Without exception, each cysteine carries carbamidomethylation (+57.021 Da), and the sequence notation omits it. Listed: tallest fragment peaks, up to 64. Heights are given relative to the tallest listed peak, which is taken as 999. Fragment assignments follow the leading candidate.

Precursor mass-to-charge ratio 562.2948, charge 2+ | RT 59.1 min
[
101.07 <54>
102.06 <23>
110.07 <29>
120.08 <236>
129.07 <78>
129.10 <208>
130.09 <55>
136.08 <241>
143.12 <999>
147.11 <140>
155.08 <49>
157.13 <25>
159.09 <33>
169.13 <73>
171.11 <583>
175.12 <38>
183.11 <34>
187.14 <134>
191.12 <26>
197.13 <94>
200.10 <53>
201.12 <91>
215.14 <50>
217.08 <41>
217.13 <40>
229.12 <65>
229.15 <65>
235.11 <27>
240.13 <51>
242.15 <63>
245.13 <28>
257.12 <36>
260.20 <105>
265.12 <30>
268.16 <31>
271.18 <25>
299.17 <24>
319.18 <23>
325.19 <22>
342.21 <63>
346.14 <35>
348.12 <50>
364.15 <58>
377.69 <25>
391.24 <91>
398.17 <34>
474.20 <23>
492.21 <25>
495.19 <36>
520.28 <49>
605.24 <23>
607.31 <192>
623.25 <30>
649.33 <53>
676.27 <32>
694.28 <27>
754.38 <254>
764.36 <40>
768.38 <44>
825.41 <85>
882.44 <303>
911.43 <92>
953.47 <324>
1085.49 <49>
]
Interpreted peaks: 147.11 = y1, 260.20 = y2, 391.24 = y3, 520.28 = y4, 607.31 = y5, 754.38 = y6, 377.69 = y6(2+), 825.41 = y7, 882.44 = y8, 953.47 = y9, 171.11 = b2, 242.15 = b3, 299.17 = b4, 129.10 = y1-H2O, 130.09 = y1-NH3, 143.12 = a2, 271.18 = a4, 101.07 = int AG-CO, 129.07 = int AG, 200.10 = int AGA, 217.08 = int SE, 235.11 = int FS, 245.13 = int ML, 346.14 = int FSE-H2O, 348.12 = int SEM, 364.15 = int FSE, 495.19 = int FSEM, 102.06 = E immonium, 120.08 = F immonium
ID: GLAGAFSEMLK (prob. 0.99)
Precursor error: +0.6 ppm
Matched intensity: 70%
Residues the ladder does not order: G1-L2

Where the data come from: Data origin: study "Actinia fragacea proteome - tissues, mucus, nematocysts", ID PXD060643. The biological material was derived from Actinia fragacea. The sample: extract: SDT buffer protein extract, trypsin digest. Digestion protease: trypsin. Which instrument? Q Exactive HF.